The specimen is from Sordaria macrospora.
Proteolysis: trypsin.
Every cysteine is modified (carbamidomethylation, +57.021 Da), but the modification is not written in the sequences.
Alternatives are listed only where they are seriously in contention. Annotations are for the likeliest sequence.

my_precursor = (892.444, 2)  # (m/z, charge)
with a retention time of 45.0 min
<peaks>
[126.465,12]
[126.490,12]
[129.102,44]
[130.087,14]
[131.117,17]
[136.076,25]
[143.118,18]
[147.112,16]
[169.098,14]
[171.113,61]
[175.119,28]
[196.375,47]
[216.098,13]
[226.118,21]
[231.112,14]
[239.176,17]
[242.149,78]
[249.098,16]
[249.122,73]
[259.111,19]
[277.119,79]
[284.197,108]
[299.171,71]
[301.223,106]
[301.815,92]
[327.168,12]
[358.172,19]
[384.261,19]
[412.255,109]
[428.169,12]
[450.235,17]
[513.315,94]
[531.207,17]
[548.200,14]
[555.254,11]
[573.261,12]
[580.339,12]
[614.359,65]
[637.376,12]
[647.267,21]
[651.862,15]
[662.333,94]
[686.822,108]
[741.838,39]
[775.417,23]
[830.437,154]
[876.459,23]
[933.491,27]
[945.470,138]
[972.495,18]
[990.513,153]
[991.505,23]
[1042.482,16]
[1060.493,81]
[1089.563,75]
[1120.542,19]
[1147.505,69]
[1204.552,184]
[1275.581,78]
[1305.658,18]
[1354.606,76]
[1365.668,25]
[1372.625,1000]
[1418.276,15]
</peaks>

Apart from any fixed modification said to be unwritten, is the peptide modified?
Yes, specifically deamidation on N9.

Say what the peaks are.
y1: 175.119
y4: 513.315
y5: 614.359
y7: 830.437
y8: 945.470
y9: 1060.493
y11: 1204.552
y12: 1275.581
y13: 1372.625
y13++: 686.822
b2: 171.113
b3: 284.197
b4: 412.255
b6: 580.339
y9-H2O: 1042.482
y14-H2O++: 741.838
a2: 143.118
a4: 384.261
internal PA: 169.098
internal AGS: 216.098
internal QP: 226.118
internal LQ: 242.149
internal GLQ: 299.171

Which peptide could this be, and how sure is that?
LGLQPAGSN(deam)DSETPIQR (confidence 99%)

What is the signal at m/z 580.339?
That's b6 at m/z 580.339, in other words the first 6 residues (LGLQPA), charge 1+.

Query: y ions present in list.
y1, y4, y5, y7, y8, y9, y11, y12 and y13.

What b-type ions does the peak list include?
b2, b3, b4 and b6.